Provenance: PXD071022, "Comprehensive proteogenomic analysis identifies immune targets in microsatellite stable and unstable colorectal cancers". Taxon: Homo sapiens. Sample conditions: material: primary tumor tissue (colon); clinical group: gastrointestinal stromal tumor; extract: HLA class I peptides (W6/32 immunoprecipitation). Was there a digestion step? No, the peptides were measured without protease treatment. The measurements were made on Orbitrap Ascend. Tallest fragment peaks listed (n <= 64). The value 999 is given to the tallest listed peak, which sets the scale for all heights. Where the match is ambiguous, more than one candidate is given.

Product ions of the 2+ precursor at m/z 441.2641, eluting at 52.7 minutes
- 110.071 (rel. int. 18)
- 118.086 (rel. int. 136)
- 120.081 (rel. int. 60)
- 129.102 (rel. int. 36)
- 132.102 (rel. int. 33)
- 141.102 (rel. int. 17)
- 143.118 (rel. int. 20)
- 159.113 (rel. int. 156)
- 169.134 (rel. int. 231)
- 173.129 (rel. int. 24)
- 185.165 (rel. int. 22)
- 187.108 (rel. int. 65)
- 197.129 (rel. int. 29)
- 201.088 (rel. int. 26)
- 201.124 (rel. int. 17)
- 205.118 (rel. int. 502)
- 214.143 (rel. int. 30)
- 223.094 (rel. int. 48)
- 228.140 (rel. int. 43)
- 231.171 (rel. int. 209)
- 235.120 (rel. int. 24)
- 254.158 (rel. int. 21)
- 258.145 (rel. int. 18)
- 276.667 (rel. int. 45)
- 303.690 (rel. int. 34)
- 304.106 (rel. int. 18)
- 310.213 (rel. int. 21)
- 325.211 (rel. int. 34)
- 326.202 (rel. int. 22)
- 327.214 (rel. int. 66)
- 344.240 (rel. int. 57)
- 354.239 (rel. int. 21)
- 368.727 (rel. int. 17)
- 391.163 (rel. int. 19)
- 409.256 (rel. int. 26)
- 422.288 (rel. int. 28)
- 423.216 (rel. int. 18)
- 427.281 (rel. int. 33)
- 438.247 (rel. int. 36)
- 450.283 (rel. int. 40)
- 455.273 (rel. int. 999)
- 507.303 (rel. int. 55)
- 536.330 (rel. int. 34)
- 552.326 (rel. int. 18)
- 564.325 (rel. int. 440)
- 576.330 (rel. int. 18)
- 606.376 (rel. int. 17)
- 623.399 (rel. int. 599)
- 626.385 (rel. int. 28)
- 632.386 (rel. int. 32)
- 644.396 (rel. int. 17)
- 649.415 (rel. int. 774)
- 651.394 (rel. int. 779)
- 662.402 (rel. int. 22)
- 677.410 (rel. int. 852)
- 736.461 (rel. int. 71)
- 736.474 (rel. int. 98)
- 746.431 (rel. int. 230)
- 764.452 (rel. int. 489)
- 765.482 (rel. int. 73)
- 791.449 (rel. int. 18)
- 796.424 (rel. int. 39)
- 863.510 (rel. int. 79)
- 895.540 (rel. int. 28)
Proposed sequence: RPPVGGISV [very strong, 99%]
Calculated mass: 880.5131 Da
Bond coverage: 6 of 8
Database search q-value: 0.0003
From protein: Bridge-like lipid transfer protein family member 2 (BLTP2, Q14667)
Location: 1994-2002
Fragment matches: 677.410 is b7, 649.415 is a7, 205.118 is y2, 564.325 is b6, 746.431 is b8-H2O, 118.086 is y1, 187.108 is y2-H2O, 507.303 is b5, 450.283 is b4, 536.330 is a6, 422.288 is a4, 254.158 is b2, 258.145 is int. GIS